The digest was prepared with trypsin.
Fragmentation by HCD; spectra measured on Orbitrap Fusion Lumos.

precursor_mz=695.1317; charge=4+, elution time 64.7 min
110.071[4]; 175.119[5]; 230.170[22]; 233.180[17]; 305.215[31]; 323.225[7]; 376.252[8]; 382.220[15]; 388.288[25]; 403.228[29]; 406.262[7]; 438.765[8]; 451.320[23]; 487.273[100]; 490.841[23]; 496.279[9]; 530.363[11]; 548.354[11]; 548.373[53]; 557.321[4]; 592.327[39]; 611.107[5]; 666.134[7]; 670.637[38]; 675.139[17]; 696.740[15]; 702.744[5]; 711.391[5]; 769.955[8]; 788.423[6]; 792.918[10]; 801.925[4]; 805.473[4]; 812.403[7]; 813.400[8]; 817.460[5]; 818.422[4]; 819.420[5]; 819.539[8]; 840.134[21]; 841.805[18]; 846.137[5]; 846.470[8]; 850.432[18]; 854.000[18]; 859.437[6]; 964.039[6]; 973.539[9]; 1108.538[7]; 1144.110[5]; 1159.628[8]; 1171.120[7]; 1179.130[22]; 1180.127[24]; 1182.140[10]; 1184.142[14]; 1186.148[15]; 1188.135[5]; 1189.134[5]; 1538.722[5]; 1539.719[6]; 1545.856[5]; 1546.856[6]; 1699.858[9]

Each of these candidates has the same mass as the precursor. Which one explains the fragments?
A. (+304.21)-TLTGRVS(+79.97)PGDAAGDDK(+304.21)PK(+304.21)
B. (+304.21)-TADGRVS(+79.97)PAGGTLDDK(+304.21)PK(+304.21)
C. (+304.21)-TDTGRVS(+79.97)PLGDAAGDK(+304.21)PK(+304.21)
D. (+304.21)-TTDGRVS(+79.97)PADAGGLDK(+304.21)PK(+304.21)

Final answer: B, (+304.21)-TADGRVS(+79.97)PAGGTLDDK(+304.21)PK(+304.21). b and y ion matches: 5 for A, 10 for B, 6 for C and 5 for D.

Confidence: secure
Ion assignments: 487.273 = b7-H3PO4(2+); 548.373 = y2; 592.327 = b3; 670.637 = precursor-H3PO4(4+); 305.215 = tag ion; 403.228 = b5(2+); 451.320 = y1; 490.841 = y3(2+); 850.432 = b15-H3PO4(2+); 854.000 = y11(2+); 530.363 = y2-H2O; 548.354 = y4(2+); 792.918 = b14-H3PO4(2+); 973.539 = b7-H3PO4; 1699.858 = b15-H3PO4; 769.955 = y9(2+); 406.262 = b1; 788.423 = b5-NH3; 805.473 = y10(2+)